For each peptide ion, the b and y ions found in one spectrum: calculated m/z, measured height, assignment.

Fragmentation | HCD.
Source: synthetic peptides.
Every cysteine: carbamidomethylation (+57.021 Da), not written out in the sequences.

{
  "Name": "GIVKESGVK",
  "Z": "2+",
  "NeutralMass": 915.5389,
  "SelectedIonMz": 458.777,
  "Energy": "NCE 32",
  "peaks": [[147.113, 72, "y(1)"], [171.113, 62, "b(2)"], [246.181, 8, "y(2)"], [270.181, 10, "b(3)"], [303.203, 8, "y(3)"], [324.190, 20, "y(6)^2"], [373.724, 64, "y(7)^2"], [390.235, 28, "y(4)"], [398.276, 2, "b(4)"], [430.266, 5, "y(8)^2"], [519.277, 64, "y(5)"], [527.319, 9, "b(5)"], [614.351, 3, "b(6)"], [647.372, 100, "y(6)"], [671.372, 25, "b(7)"], [746.441, 100, "y(7)"], [770.441, 10, "b(8)"]]
}

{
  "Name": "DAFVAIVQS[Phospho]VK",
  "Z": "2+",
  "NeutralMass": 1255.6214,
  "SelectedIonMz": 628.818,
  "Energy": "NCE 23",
  "peaks": [[147.113, 8, "y(1)"], [187.071, 7, "b(2)"], [334.140, 61, "b(3)"], [413.180, 11, "y(3)"], [433.208, 34, "b(4)"], [462.252, 4, "y(8)^2"], [504.245, 24, "b(5)"], [535.786, 15, "y(9)^2"], [541.238, 8, "y(4)"], [571.305, 2, "y(10)^2"], [617.329, 18, "b(6)"], [640.307, 33, "y(5)"], [716.398, 5, "b(7)"], [753.391, 37, "y(6)"], [824.428, 100, "y(7)"], [844.456, 4, "b(8)"], [923.496, 38, "y(8)"], [1070.565, 5, "y(9)"]]
}

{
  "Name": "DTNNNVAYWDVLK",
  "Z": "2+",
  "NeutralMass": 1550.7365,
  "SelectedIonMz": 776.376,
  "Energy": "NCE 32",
  "peaks": [[147.113, 18, "y(1)"], [217.082, 12, "b(2)"], [260.197, 28, "y(2)"], [331.125, 6, "b(3)"], [359.265, 21, "y(3)"], [445.168, 9, "b(4)"], [474.292, 33, "y(4)"], [559.211, 13, "b(5)"], [658.279, 11, "b(6)"], [660.372, 39, "y(5)"], [729.316, 2, "b(7)"], [823.435, 44, "y(6)"], [894.472, 100, "y(7)"], [993.540, 25, "y(8)"], [1107.583, 14, "y(9)"], [1221.626, 8, "y(10)"], [1335.669, 3, "y(11)"]]
}

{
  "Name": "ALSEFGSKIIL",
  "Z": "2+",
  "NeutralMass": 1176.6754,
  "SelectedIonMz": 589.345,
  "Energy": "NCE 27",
  "peaks": [[132.102, 28, "y(1)"], [185.128, 34, "b(2)"], [245.186, 28, "y(2)"], [272.160, 12, "b(3)"], [358.270, 1, "y(3)"], [389.247, 3, "y(7)^2"], [401.203, 8, "b(4)"], [410.714, 11, "b(8)^2"], [453.768, 4, "y(8)^2"], [467.256, 7, "b(9)^2"], [486.365, 3, "y(4)"], [497.284, 2, "y(9)^2"], [523.798, 3, "b(10)^2"], [548.271, 6, "b(5)"], [553.826, 1, "y(10)^2"], [573.397, 6, "y(5)"], [605.293, 2, "b(6)"], [630.419, 31, "y(6)"], [692.325, 5, "b(7)"], [777.487, 43, "y(7)"], [820.420, 37, "b(8)"], [906.529, 13, "y(8)"], [933.504, 100, "b(9)"], [993.562, 57, "y(9)"], [1046.588, 29, "b(10)"]]
}

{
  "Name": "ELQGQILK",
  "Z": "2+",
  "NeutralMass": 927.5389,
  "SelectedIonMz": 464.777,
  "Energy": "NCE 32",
  "peaks": [[147.113, 44, "y(1)"], [243.134, 8, "b(2)"], [260.197, 50, "y(2)"], [343.713, 3, "y(6)^2"], [371.193, 2, "b(3)"], [373.281, 24, "y(3)"], [400.255, 2, "y(7)^2"], [501.340, 5, "y(4)"], [558.361, 100, "y(5)"], [686.420, 42, "y(6)"]]
}

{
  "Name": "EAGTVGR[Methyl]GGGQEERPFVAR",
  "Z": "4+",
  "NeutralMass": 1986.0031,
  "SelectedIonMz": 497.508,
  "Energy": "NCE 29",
  "peaks": [[175.119, 2, "y(1)"], [201.087, 1, "b(2)"], [373.227, 1, "y(6)^2"], [437.748, 9, "y(7)^2"], [491.595, 2, "y(13)^3"], [502.270, 2, "y(8)^2"], [510.603, 100, "y(14)^3"], [543.625, 67, "y(15)^3"], [577.308, 10, "y(16)^3"], [589.346, 3, "y(5)"], [594.810, 1, "y(10)^2"], [596.315, 56, "y(17)^3"], [619.994, 10, "y(18)^3"], [623.320, 1, "y(11)^2"], [651.831, 4, "y(12)^2"]]
}

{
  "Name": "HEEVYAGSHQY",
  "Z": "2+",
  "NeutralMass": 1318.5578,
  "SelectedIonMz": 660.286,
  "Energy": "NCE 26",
  "peaks": [[267.109, 50, "b(2)"], [310.140, 15, "y(2)"], [396.151, 14, "b(3)"], [447.199, 12, "y(3)"], [495.220, 21, "b(4)"], [505.720, 23, "b(9)^2"], [534.231, 4, "y(4)"], [569.749, 100, "b(10)^2"], [591.252, 11, "y(5)"], [658.283, 9, "b(5)"], [662.289, 13, "y(6)"], [729.320, 8, "b(6)"], [786.342, 3, "b(7)"], [825.353, 17, "y(7)"], [873.374, 11, "b(8)"], [924.421, 8, "y(8)"], [1010.433, 13, "b(9)"], [1053.464, 24, "y(9)"], [1182.506, 16, "y(10)"]]
}

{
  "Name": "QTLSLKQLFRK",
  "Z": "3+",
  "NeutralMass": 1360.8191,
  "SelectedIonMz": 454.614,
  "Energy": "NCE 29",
  "peaks": [[147.113, 21, "y(1)"], [230.114, 6, "b(2)"], [282.187, 2, "y(4)^2"], [303.214, 5, "y(2)"], [346.216, 10, "y(5)^2"], [400.237, 7, "b(7)^2"], [410.264, 27, "y(6)^2"], [450.282, 35, "y(3)"], [466.806, 21, "y(7)^2"], [510.322, 100, "y(8)^2"], [563.366, 49, "y(4)"], [566.864, 62, "y(9)^2"], [608.364, 14, "b(10)^2"], [617.388, 27, "y(10)^2"], [671.409, 5, "b(6)"], [691.425, 60, "y(5)"], [819.520, 14, "y(6)"], [1019.636, 3, "y(8)"]]
}

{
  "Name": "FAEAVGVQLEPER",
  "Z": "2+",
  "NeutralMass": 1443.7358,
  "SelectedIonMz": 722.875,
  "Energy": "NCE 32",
  "peaks": [[175.119, 11, "y(1)"], [219.113, 43, "b(2)"], [304.162, 2, "y(2)"], [348.155, 32, "b(3)"], [401.214, 46, "y(3)"], [419.193, 31, "b(4)"], [513.783, 1, "y(9)^2"], [518.261, 4, "b(5)"], [530.257, 16, "y(4)"], [575.282, 5, "b(6)"], [643.341, 17, "y(5)"], [674.351, 2, "b(7)"], [771.400, 29, "y(6)"], [870.468, 14, "y(7)"], [927.489, 100, "y(8)"], [1026.558, 31, "y(9)"], [1097.595, 17, "y(10)"], [1226.638, 9, "y(11)"], [1297.675, 2, "y(12)"]]
}

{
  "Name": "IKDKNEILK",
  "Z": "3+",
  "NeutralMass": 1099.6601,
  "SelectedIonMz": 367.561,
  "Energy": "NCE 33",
  "peaks": [[147.113, 100, "y(1)"], [242.186, 14, "b(2)"], [260.197, 41, "y(2)"], [357.213, 13, "b(3)"], [372.734, 5, "y(6)^2"], [373.281, 10, "y(3)"], [430.248, 10, "y(7)^2"], [485.308, 8, "b(4)"], [502.324, 13, "y(4)"], [599.351, 8, "b(5)"], [616.366, 14, "y(5)"], [728.394, 8, "b(6)"], [841.478, 6, "b(7)"], [859.488, 18, "y(7)"]]
}

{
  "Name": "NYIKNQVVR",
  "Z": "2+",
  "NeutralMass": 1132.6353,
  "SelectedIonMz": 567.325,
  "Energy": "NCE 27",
  "peaks": [[175.119, 25, "y(1)"], [274.187, 8, "y(2)"], [278.114, 71, "b(2)"], [372.230, 13, "y(6)^2"], [373.256, 7, "y(3)"], [391.198, 32, "b(3)"], [428.772, 30, "y(7)^2"], [501.314, 14, "y(4)"], [510.303, 32, "y(8)^2"], [615.357, 75, "y(5)"], [633.336, 4, "b(5)"], [743.452, 100, "y(6)"], [761.394, 2, "b(6)"], [856.536, 43, "y(7)"], [860.462, 3, "b(7)"], [959.531, 4, "b(8)"]]
}